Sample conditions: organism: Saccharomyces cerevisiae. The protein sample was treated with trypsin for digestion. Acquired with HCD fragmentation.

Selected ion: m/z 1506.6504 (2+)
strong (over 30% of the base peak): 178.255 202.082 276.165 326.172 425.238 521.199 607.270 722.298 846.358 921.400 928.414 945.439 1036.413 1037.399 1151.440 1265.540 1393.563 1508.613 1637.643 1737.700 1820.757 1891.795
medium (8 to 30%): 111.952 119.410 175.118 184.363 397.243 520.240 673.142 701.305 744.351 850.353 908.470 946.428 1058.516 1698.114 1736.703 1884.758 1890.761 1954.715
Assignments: y1 = 175.118; y2 = 276.165; y4 = 520.240; y5 = 607.270; y6 = 722.298; y7 = 850.353; y8 = 921.400; y9 = 1036.413; y10 = 1151.440; y12 = 1393.563; y13 = 1508.613; y14 = 1637.643; y15 = 1736.703; b2 = 202.082; b5 = 521.199; b8 = 846.358; b9 = 945.439; b10 = 1058.516; b9-17 = 928.414; internal DPL = 326.172; internal PLDV = 425.238; y15 isotope = 1737.700
What it could be:
  NSGFDPLDVLAM[Oxidation]VEDELDDAQDSDETR (prob. 99%)
PTMs: oxidation on M12; Chemical formula: C123H190N32O54S; Cleavages seen: 18 of 26; Observed mass: 3011.286 Da